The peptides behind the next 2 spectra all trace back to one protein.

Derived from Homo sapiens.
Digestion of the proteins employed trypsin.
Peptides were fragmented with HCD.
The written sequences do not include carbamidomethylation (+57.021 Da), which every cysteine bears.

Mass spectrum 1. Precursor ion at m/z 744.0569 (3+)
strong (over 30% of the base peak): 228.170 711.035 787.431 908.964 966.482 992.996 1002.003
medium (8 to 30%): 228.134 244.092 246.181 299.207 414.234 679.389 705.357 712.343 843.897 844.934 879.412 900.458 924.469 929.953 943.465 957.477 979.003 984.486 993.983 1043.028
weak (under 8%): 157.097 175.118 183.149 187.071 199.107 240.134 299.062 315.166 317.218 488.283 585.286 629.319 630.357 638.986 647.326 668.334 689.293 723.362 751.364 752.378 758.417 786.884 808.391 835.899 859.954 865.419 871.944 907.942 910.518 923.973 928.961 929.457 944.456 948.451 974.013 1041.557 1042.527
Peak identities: 246.181 -> y2 +VK, 317.218 -> y3 +A, 488.283 -> y5 +GN, 630.357 -> y7 +AA, 758.417 -> y8 +Q, 679.389 -> y13 2+, 787.431 -> y15 2+ +SE, 844.934 -> y16 2+ +D, 908.964 -> y17 2+ +Q, 966.482 -> y18 2+ +D, 1002.003 -> y19 2+ +A, 668.334 -> y19 3+, 711.035 -> y20 3+ +K, 228.170 -> b2 +VK, 299.207 -> b3 +A, 414.234 -> b4 +D, 871.944 -> b16 2+, 900.458 -> b17 2+ +G, 957.477 -> b18 2+ +N, 992.996 -> b19 2+ +A, 1042.527 -> b20 2+ +V, 199.107 -> b4-NH3 2+, 984.486 -> b19-NH3 2+, 187.071 -> internal AD, 244.092 -> internal DQ, 315.166 -> internal KAD, 1043.028 -> b20 2+ 13C
Candidate sequences: {"VKADQDSEAMKRLQAAGNAVK": "secure"}

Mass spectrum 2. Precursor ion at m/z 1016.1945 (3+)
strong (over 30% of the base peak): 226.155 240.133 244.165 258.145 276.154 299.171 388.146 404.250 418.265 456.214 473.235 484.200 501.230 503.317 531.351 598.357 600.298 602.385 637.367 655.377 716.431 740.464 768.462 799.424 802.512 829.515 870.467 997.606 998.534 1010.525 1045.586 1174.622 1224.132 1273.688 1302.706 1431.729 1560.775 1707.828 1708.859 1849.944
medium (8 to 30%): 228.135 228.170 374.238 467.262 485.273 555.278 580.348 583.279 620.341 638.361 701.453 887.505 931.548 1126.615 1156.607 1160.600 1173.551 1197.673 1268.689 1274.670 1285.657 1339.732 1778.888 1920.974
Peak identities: 276.154 -> y2 +EK, 404.250 -> y3 +K, 503.317 -> y4 +V, 602.385 -> y5 +V, 701.453 -> y6 +V, 802.512 -> y7 +T, 931.548 -> y8 +E, 1045.586 -> y9 +N, 1174.622 -> y10 +E, 1302.706 -> y11 +Q, 1431.729 -> y12 +E, 1560.775 -> y13 +E, 1707.828 -> y14 +F, 1778.888 -> y15 +A, 1849.944 -> y16 +A, 1920.974 -> y17 +A, 1224.132 -> y22 2+, 1273.688 -> y23 2+ +V, 388.146 -> b4, 501.230 -> b5 +L, 600.298 -> b6 +V, 799.424 -> b8 +KA, 870.467 -> b9 +A, 998.534 -> b10 +Q, 1126.615 -> b11 +K, 1197.673 -> b12 +A, 1268.689 -> b13 +A, 1339.732 -> b14 +A, 1173.551 -> b22 2+, 258.145 -> y2-H2O, 1156.607 -> y10-H2O, 1285.657 -> y11-NH3, 484.200 -> b5-NH3, 583.279 -> b6-NH3, 473.235 -> a5, 1010.525 -> prec-NH3 3+, 228.135 -> internal NL, 228.170 -> internal VK
Candidate sequences: {"ASDNLVKAAQKAAAFEEQENETVVVKEK": "secure"}

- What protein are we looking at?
  Talin-1 (TLN1, Q9Y490).